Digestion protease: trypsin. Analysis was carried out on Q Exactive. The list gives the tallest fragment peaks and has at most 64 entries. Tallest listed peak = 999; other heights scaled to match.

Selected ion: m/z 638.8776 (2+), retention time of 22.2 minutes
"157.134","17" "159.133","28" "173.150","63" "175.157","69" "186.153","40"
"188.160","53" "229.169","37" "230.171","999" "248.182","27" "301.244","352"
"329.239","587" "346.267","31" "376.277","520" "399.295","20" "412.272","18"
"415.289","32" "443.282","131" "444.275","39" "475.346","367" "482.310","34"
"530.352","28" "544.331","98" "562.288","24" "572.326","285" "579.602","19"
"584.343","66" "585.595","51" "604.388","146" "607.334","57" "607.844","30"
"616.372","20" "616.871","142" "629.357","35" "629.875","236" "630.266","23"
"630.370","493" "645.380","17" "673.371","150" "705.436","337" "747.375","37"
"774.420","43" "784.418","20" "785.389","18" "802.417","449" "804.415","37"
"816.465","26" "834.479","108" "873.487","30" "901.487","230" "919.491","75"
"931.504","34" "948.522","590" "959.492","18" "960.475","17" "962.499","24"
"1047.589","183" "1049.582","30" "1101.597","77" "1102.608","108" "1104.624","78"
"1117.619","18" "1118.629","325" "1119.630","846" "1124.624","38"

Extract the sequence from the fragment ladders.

Neutral mass 1275.741 Da (precursor m/z 638.8776, 2+).

We read the y series from the C-terminus, starting from water plus a proton (19.018):
y1 376.277: +357.259 = K(+229.16)
y2 475.346: +99.069 = V
y3 604.388: +129.042 = E
y4 705.436: +101.048 = T
y5 834.479: +129.043 = E
y6 948.522: +114.043 = N
Remaining mass between the last y ion and MH+: 328.23 = V with the terminal +229.16

b-ion series, N-terminus onward, starting at 1.007 (a proton):
b1 329.239: +328.232 = V with the terminal +229.16
b2 443.282: +114.043 = N
b3 572.326: +129.044 = E
b4 673.371: +101.045 = T
b5 802.417: +129.046 = E
b6 901.487: +99.070 = V
MH+ minus water minus the last b ion: 357.25 = K(+229.16)

The matched sequence, [TMT6plex]-VNETEVK[TMT6plex], has a theoretical mass of 1275.744 Da.

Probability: 0.99
Assigned peaks:
  230.171 intact tag
  948.522 y6
  329.239 b1
  376.277 y1
  630.370 precursor-NH3++
  802.417 b5
  475.346 y2
  301.244 a1
  705.436 y4
  572.326 b3
  629.875 precursor-H2O++
  901.487 b6
  673.371 b4
  604.388 y3
  443.282 b2
  834.479 y5
  544.331 a3
  774.420 a5
  931.504 y6-NH3
  415.289 a2
  873.487 a6
  816.465 y5-H2O
  785.389 b5-NH3
  645.380 a4